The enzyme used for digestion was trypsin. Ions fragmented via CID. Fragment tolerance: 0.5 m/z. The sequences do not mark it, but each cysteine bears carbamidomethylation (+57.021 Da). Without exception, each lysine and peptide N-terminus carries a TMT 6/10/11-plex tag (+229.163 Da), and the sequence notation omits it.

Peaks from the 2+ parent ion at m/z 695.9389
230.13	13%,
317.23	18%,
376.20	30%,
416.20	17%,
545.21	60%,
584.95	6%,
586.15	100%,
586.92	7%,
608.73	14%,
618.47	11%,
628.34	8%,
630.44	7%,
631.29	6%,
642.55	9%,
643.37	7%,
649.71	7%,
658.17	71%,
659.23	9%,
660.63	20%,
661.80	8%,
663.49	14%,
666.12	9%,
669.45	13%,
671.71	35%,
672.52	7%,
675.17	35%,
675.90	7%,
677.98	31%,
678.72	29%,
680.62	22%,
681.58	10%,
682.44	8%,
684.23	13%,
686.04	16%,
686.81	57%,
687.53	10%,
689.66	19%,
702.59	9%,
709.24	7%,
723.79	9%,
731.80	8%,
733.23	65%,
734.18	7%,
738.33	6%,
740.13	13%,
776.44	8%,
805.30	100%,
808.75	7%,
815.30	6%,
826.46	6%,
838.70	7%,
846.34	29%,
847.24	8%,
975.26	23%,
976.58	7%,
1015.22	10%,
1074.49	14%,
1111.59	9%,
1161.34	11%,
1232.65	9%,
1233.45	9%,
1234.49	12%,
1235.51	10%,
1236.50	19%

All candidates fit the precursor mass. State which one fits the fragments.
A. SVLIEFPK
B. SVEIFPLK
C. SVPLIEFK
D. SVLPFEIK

The answer is B. Matched b and y ion counts: 7 for A, 12 for B, 6 for C and 7 for D.

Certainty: high
Peak annotations: b(1) (317.23); y(1) (376.20); b(2) (416.20); b(3) (545.21); y(3) (586.15); b(4) (658.17); b(4) isotope (659.23); precursor-H2O++ (686.81); y(4) (733.23); y(4) isotope (734.18); b(5) (805.30); y(5) (846.34); y(5) isotope (847.24); y(6) (975.26); y(7) (1074.49)